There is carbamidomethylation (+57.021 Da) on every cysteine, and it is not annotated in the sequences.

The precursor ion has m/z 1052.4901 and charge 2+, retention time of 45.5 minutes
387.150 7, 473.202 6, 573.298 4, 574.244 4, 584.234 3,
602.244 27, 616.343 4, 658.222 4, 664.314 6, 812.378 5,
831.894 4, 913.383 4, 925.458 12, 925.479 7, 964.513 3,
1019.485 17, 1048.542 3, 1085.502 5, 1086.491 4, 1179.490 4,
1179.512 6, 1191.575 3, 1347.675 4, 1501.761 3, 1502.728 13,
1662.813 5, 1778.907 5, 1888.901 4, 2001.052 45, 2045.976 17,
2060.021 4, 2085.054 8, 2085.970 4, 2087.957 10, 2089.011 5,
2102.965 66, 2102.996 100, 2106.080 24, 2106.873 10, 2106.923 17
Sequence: SQQ(deam)QEPLLCPSYQSYFK (prob. 0.40); SQQQ(deam)EPLLCPSYQSYFK (prob. 0.35); SQ(deam)QQEPLLCPSYQSYFK (prob. 0.10)
Same sequence; the site is what is uncertain.
Measured neutral mass: 2102.966 Da
Fragment assignments, taking the likeliest candidate:
ion	m/z
b5	602.244
y8	1019.485
y12	1502.728
b8	925.458
int(Q(deam)QE)	387.150
b4	473.202
y9	1179.512
b7	812.378
b9	1085.502
y15	1888.901
a5	574.244
b5-H2O	584.234

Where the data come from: The specimen is from Chryseobacterium nematophagum. Conditions of this sample: material: culture supernatant (secreted proteins); genotype: wild type; time: overnight culture; extract: TCA precipitation. Digestion of the proteins employed trypsin. Data acquired on timsTOF HT.